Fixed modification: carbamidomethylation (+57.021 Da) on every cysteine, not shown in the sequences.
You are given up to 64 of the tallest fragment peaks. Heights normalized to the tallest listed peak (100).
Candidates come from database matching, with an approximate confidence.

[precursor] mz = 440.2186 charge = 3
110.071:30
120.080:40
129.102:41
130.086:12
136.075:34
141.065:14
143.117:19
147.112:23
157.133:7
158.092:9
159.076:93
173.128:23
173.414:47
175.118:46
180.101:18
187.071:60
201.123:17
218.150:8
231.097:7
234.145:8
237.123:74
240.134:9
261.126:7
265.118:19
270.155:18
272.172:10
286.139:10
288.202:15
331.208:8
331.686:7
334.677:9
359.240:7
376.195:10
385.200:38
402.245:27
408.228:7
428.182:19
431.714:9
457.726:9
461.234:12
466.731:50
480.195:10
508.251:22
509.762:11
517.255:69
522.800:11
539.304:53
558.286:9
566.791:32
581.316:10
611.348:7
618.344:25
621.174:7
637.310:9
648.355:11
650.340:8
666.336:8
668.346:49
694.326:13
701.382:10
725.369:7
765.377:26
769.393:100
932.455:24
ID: DAVTYTEHAK(fo)R
Estimated probability: 0.90
Modified residues: formylation on K10; Formula: C56H87N17O20; Precursor error: +2.0 ppm; Share of listed intensity explained: 65%; Bond coverage: 9 of 10; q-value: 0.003; Organism: Homo sapiens
Fragment assignments:
175.12 y1
331.21 y2
402.25 y3
539.30 y4
270.16 y4++
668.35 y5
334.68 y5++
769.39 y6
385.20 y6++
932.46 y7
466.73 y7++
517.26 y8++
566.79 y9++
187.07 b2
286.14 b3
158.09 y1-NH3
650.34 y5-H2O
376.20 y6-H2O++
457.73 y7-H2O++
508.25 y8-H2O++
159.08 a2
173.13 int. VT-CO
201.12 int. VT
231.10 int. TE
237.12 int. TY-CO
265.12 int. TY
110.07 immonium H
136.08 immonium Y

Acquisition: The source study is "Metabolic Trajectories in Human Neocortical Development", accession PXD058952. Organism(s): Homo sapiens. The digestion used trypsin. These are HCD spectra acquired on Orbitrap Fusion.